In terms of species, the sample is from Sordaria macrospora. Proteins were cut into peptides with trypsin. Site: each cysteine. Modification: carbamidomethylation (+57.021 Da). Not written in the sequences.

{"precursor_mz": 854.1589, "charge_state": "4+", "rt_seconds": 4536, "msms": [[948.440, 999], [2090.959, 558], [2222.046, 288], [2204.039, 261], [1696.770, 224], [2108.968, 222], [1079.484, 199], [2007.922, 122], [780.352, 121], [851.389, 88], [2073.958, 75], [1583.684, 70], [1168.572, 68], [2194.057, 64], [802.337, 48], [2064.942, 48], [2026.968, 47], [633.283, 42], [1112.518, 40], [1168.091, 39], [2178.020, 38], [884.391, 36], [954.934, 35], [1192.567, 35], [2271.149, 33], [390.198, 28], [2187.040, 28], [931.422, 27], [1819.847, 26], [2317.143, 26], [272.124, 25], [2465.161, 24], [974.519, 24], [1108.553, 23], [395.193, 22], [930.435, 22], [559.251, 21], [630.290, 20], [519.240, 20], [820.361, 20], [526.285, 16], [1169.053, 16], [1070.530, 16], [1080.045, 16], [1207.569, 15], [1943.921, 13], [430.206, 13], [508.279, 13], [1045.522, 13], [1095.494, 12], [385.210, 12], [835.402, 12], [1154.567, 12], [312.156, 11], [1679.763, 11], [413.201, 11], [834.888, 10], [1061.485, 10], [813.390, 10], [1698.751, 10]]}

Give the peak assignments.
y4: 390.198
y5 +E: 519.240
y7 +FN: 780.352
y8 +A: 851.389
y9 +P: 948.440
y10 +M: 1079.484
y11 +I: 1192.567
b3 +GDV: 272.124
b4 +L: 385.210
b6 +M(+15.99)T: 633.283
b8 +NH: 884.391
b15: 1583.684
b16 +L: 1696.770
b18(2+) +PD: 954.934
b19 +V: 2007.922
b20 +T: 2108.968
b21 +L: 2222.046
y9-H2O: 930.435
y9-NH3: 931.422
b16-NH3: 1679.763
b19-CH4SO: 1943.921
b20-H2O: 2090.959
b21-H2O: 2204.039
b22-CH4SO: 2271.149
b22-H2O: 2317.143
a21: 2194.057
internal PDV: 312.156
internal PDVT: 413.201
internal PAFN: 430.206
internal PDVTL: 526.285
internal PAFNE: 559.251
internal PAFNEA: 630.290

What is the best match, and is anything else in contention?
  GDVLM(+15.99)TNHPSYGGTHLPDVTLIMPAFNEAGDK: confident

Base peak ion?
The peak at m/z 948.440 is assigned to y9, which represents the last 9 residues (PAFNEAGDK), charge 1+.

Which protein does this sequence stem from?
5-oxoprolinase (SMACR_03136, A0A8S8ZXX1), residues 856 to 887.

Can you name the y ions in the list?
y4, y5, y7, y8, y9, y10 and y11.

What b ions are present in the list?
b3, b4, b6, b8, b15, b16, b18, b19, b20 and b21.